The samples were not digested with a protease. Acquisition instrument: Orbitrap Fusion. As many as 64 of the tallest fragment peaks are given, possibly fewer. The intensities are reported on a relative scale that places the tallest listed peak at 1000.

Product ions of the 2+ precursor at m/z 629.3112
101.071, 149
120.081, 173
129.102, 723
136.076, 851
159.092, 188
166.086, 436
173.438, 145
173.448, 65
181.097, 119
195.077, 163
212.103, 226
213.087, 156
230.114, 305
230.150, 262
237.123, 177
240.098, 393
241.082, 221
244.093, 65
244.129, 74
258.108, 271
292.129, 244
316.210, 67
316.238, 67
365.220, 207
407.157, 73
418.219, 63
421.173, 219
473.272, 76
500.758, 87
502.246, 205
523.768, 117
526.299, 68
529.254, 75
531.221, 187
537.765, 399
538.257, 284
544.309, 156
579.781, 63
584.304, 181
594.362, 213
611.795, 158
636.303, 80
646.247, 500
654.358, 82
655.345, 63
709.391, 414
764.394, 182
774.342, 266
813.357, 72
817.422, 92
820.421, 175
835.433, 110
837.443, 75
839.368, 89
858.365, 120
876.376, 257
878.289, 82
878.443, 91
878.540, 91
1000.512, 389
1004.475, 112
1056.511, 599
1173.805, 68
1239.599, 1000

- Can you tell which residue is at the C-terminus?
  The residue is phenylalanine (F).

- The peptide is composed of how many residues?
  Number of residues: 10.

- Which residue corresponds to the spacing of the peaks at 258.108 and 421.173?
  The gap equals 163.065 and corresponds to tyrosine (Y), which has a residue mass of 163.063.

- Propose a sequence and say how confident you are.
  QEYQDKTKAF (99%)

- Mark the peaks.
  101.071  a1
120.081  F immonium
136.076  Y immonium
166.086  y1
230.114  a2
230.150  int. KT
237.123  y2
240.098  b2-H2O
241.082  b2-NH3
244.093  int. QD
244.129  int. DK
258.108  b2
292.129  int. YQ
365.220  y3
407.157  int. YQD
421.173  b3
473.272  int. DKTK
500.758  y8²⁺
502.246  b8-H2O²⁺
531.221  b4-H2O
537.765  b9-H2O²⁺
538.257  b9-NH3²⁺
594.362  y5
646.247  b5-H2O
709.391  y6
774.342  b6-H2O
820.421  y7-NH3
837.443  y7
876.376  b7-NH3
1000.512  y8
1004.475  b8-NH3